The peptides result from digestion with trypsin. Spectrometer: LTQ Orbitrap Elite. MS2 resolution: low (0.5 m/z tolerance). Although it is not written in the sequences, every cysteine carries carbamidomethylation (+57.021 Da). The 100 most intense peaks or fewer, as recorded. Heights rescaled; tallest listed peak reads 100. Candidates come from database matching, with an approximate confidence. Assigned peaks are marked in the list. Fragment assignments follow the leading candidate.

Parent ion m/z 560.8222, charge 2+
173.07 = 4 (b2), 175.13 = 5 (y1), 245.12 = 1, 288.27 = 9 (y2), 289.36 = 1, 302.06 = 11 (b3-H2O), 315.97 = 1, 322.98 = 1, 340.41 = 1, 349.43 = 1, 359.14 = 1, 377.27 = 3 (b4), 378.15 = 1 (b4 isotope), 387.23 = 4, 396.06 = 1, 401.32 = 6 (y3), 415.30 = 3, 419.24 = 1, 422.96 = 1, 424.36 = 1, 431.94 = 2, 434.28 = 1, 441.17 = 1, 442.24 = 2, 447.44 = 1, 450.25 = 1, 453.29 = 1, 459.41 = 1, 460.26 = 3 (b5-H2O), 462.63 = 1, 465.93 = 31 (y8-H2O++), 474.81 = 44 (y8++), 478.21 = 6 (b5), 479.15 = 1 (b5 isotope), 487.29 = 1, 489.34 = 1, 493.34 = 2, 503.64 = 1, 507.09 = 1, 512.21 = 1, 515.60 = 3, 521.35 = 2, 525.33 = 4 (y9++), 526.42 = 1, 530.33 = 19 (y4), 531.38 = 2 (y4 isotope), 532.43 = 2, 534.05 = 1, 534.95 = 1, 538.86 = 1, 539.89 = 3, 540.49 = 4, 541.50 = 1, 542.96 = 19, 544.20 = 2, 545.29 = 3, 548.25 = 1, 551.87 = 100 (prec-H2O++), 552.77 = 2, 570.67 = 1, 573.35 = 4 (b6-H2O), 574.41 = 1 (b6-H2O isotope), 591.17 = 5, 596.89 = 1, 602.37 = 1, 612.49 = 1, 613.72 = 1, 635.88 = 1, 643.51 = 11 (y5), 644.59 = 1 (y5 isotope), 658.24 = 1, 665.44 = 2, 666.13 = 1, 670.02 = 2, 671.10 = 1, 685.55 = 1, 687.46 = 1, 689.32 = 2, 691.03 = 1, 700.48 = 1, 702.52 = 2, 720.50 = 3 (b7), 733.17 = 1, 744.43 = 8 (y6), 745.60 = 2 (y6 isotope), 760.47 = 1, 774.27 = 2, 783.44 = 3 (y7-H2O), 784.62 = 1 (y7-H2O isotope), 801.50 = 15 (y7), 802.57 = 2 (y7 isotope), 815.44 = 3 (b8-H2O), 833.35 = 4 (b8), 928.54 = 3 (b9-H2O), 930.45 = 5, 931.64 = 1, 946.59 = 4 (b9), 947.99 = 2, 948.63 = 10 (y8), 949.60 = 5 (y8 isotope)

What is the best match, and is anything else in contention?
#1 ATFGTLELIR: very strong, 99%

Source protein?
RNA editing associated helicase 2 (REH2, Q581T1), residues 2066 to 2075.

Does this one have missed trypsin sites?
No site was missed.

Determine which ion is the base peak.
The signal at m/z 551.87 corresponds to prec-H2O++, namely the whole peptide after loss of water.